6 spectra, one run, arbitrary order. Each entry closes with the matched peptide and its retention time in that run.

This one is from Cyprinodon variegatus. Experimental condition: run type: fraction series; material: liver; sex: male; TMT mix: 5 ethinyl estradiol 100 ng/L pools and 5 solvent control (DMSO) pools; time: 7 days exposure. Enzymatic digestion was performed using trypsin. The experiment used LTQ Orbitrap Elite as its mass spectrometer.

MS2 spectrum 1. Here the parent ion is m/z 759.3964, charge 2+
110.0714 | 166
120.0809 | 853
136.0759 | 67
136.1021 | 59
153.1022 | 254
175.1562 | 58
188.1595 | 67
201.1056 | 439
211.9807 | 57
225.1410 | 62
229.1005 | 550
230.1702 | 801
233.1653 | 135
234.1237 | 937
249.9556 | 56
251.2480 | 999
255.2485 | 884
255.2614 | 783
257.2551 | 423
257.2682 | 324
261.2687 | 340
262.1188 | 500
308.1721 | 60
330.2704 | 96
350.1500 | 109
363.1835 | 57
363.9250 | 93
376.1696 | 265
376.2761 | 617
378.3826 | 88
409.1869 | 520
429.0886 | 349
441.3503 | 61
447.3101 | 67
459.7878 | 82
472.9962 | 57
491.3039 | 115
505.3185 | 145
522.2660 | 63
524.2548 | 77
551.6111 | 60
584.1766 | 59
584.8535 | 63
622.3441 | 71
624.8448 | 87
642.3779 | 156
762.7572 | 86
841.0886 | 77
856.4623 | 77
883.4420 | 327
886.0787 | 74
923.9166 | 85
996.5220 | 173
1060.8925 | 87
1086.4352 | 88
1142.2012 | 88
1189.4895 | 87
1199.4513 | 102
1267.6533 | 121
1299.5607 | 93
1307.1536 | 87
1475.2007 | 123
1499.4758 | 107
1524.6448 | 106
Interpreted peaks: 120.0809 immonium F; 230.1702 intact tag; 234.1237 a2; 262.1188 b2; 376.2761 y1; 409.1869 b3; 491.3039 y2; 522.2660 b4; 622.3441 y3; 883.4420 y6; 996.5220 y7
Proposed peptide: NFFLLSSSMDK[+229.1629], 99%
Elution time: 142.0 minutes

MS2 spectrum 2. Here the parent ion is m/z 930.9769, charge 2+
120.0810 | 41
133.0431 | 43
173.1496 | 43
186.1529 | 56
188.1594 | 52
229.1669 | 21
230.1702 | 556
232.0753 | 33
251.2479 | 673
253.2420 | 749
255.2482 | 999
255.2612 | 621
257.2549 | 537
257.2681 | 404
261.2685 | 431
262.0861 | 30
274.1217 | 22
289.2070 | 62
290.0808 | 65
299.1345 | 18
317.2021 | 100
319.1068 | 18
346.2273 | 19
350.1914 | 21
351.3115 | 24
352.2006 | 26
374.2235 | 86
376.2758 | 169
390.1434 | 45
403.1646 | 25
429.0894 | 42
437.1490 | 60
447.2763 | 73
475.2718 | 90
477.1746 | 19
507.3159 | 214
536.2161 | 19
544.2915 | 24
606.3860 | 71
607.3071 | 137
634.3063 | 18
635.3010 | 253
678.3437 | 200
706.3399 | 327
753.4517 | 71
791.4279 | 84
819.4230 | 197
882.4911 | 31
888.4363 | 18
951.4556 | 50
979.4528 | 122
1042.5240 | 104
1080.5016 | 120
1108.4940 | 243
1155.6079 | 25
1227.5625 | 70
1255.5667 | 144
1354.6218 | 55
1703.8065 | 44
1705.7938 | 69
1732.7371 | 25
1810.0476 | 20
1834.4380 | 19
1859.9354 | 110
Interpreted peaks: 120.0810 immonium F; 133.0431 immonium C(cam); 230.1702 intact tag; 289.2070 a1; 317.2021 b1; 319.1068 GTC[+57.0215] internal; 346.2273 a2; 374.2235 b2; 376.2758 y1; 390.1434 GTC[+57.0215]A internal; 403.1646 IC[+57.0215]E internal; 437.1490 C[+57.0215]EF internal; 447.2763 a3; 475.2718 b3; 507.3159 y2; 536.2161 C[+57.0215]EFV internal; 606.3860 y3; 607.3071 a4; 635.3010 b4; 678.3437 a5; 706.3399 b5; 753.4517 y4; 791.4279 a6; 819.4230 b6; 882.4911 y5; 951.4556 a7; 979.4528 b7; 1042.5240 y6; 1080.5016 a8; 1108.4940 b8; 1155.6079 y7; 1227.5625 a9; 1255.5667 b9; 1354.6218 b10
Proposed peptide: [+229.1629]-SGTC[+57.0215]AIC[+57.0215]EFVMK[+229.1629], 99%
Elution time: 129.9 minutes

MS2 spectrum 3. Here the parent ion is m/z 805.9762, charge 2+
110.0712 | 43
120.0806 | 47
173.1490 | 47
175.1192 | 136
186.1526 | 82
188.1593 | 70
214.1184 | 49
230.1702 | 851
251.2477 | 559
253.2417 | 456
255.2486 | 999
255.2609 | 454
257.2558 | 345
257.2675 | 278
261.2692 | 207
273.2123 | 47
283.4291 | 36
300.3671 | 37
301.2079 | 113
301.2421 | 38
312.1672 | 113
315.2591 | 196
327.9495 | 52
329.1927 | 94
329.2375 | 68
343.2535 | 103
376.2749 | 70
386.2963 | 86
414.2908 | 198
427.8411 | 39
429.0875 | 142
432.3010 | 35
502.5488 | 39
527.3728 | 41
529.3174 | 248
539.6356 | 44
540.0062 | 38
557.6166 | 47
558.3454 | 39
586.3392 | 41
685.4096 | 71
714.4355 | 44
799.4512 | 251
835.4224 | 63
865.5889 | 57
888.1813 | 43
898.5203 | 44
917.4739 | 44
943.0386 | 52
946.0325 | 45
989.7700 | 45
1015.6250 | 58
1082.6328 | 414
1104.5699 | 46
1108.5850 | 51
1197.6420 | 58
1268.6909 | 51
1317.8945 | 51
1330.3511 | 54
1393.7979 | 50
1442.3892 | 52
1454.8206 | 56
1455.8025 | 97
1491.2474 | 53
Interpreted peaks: 175.1192 y1; 230.1702 intact tag; 312.1672 y3-NH3; 315.2591 a1; 329.1927 y3; 343.2535 b1; 386.2963 a2; 414.2908 b2; 529.3174 b3; 558.3454 a4; 586.3392 b4; 685.4096 b5; 799.4512 b6; 898.5203 b7; 1082.6328 y11; 1268.6909 y13
Proposed peptide: [+229.1629]-LAN[+0.9840]GVNVLVATPGR, 99%
Elution time: 127.8 minutes

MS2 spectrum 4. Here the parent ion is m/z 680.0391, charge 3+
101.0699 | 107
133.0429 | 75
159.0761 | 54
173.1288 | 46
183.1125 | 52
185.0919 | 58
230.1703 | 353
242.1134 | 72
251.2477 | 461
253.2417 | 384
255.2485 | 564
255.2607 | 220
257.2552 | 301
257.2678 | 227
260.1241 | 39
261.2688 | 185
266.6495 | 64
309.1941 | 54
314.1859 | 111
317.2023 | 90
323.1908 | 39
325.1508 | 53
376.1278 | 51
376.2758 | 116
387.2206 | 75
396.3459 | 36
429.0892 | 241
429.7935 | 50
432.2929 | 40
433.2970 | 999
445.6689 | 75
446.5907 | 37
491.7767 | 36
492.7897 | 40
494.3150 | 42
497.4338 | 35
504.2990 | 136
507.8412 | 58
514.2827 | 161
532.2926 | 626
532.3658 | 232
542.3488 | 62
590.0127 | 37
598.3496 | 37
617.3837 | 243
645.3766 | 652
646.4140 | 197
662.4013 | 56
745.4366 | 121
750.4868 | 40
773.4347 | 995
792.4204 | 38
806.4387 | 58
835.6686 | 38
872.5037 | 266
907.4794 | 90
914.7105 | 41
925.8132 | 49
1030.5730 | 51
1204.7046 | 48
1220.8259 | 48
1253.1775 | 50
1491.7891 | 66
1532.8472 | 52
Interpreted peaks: 101.0699 immonium Q; 133.0429 immonium C(cam); 159.0761 TG internal; 230.1703 intact tag; 242.1134 TGT-H2O internal; 260.1241 TGT internal; 317.2023 b1; 376.1278 TC[+57.0215]N internal; 376.2758 y1; 433.2970 y2; 504.2990 a3; 514.2827 b3-H2O; 532.2926 b3; 532.3658 y3; 617.3837 a4; 645.3766 b4; 646.4140 y4; 745.4366 a5; 773.4347 b5; 806.4387 y5; 872.5037 b6; 907.4794 y6; 1030.5730 b8
Proposed peptide: [+229.1629]-SQSIQVTGTTC[+57.0215]NVGK[+229.1629], 99%
Elution time: 84.0 minutes

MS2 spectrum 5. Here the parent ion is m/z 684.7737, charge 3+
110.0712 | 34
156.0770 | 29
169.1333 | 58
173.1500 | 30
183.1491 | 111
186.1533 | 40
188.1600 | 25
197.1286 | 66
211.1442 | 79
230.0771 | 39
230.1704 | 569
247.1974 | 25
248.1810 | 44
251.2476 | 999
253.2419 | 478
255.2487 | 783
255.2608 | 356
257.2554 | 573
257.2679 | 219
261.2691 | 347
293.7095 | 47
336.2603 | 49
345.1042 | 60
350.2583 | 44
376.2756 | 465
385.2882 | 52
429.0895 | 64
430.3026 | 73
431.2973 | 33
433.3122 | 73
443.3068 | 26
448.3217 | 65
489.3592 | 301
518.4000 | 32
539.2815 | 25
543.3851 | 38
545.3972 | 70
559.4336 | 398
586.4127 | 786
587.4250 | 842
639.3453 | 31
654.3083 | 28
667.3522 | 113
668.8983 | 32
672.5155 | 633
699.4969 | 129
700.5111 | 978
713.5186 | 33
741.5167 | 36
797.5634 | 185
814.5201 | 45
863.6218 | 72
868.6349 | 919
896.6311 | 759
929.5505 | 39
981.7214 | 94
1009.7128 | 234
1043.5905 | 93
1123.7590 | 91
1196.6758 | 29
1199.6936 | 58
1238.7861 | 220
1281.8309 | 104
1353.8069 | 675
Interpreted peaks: 169.1333 PV-CO internal; 183.1491 IP-CO internal; 197.1286 PV internal; 211.1442 IP internal; 230.0771 ND internal; 230.1704 intact tag; 293.7095 y3^2; 345.1042 NDD internal; 376.2756 y1; 489.3592 y2; 539.2815 PVIND internal; 559.4336 a1; 586.4127 y3; 587.4250 b1; 654.3083 PVINDD internal; 668.8983 b8-NH3^2; 672.5155 a2; 699.4969 y4; 700.5111 b2; 797.5634 b3; 814.5201 y5; 868.6349 a4; 896.6311 b4; 929.5505 y6; 981.7214 a5; 1009.7128 b5; 1043.5905 y7; 1123.7590 b6; 1238.7861 b7; 1353.8069 b8
Proposed peptide: [+229.1629]-K[+229.1629]IPVINDDLPLK[+229.1629], 99%
Elution time: 125.6 minutes

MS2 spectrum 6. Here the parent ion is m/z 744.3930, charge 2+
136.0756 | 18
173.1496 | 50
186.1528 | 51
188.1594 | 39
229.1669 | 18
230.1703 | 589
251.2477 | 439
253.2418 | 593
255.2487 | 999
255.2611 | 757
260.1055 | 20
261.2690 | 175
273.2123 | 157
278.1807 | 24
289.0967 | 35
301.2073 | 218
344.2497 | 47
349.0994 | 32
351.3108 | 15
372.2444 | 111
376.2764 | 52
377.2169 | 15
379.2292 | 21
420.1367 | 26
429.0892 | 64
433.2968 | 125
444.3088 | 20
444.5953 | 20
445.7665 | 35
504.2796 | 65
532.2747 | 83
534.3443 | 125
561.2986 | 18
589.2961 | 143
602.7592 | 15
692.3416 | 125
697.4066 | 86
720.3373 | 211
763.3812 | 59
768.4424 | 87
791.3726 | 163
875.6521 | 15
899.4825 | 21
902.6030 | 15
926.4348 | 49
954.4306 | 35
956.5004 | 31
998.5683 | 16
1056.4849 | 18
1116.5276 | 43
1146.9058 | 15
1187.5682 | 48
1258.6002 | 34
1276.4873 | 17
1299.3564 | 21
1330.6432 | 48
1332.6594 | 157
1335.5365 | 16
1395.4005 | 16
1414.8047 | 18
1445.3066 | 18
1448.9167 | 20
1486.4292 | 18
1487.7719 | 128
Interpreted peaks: 136.0756 immonium Y; 230.1703 intact tag; 260.1055 GMA internal; 273.2123 a1; 289.0967 AC[+57.0215]G internal; 301.2073 b1; 344.2497 a2; 349.0994 C[+57.0215]GM internal; 372.2444 b2; 376.2764 y1; 420.1367 AC[+57.0215]GM internal; 433.2968 y2; 504.2796 a3; 532.2747 b3; 534.3443 y3; 561.2986 a4; 589.2961 b4; 692.3416 a5; 697.4066 y4; 720.3373 b5; 763.3812 a6; 768.4424 y5; 791.3726 b6; 899.4825 y6; 926.4348 a7; 954.4306 b7; 956.5004 y7; 1116.5276 y8; 1187.5682 y9; 1487.7719 p
Proposed peptide: [+229.1629]-AAC[+57.0215]GMAYTGK[+229.1629], 99%
Elution time: 77.7 minutes